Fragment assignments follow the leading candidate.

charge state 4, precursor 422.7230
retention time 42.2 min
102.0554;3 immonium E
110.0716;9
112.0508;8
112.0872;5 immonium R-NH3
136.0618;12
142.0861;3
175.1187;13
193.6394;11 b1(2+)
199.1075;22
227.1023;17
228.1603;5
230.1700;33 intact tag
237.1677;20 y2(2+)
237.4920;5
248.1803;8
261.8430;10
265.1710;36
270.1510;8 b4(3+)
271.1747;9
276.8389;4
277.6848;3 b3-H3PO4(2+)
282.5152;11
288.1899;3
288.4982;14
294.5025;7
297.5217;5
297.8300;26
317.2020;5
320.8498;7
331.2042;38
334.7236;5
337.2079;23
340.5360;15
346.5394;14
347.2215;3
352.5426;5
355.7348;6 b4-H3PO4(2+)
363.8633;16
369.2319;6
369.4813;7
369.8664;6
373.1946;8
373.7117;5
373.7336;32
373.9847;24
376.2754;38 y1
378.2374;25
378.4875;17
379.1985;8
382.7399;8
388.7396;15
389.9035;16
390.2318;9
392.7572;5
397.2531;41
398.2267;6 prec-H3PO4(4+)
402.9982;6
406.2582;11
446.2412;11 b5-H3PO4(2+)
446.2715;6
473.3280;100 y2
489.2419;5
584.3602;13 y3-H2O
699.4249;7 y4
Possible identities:
* (+229.16)-RVS(+79.97)RT(+79.97)PEPK(+229.16) (firm, 99%)
Modified residues: a TMT 6/10/11-plex tag on the N-terminus, phosphorylation on S3, phosphorylation on T5 and a TMT 6/10/11-plex tag on K9
Chemical formula: C61[13C]8H122N18[15N]2O24P2
Calculated mass: 1686.8625 Da
Bond coverage: 5 of 8
Source protein: Serine/arginine repetitive matrix protein 1 (Srrm1, Q52KI8)
Residues: 741-749
Organism: Mus musculus
Order taken from the database: V2-R4, P6-E7

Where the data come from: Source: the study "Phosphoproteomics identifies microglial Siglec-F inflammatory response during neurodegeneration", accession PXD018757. Taxonomy: Mus musculus. Experimental condition: method: TMT labelled, phosphopeptide enrichment, LC-MS/MS. Digestion of the proteins employed trypsin. The method of fragmentation was HCD.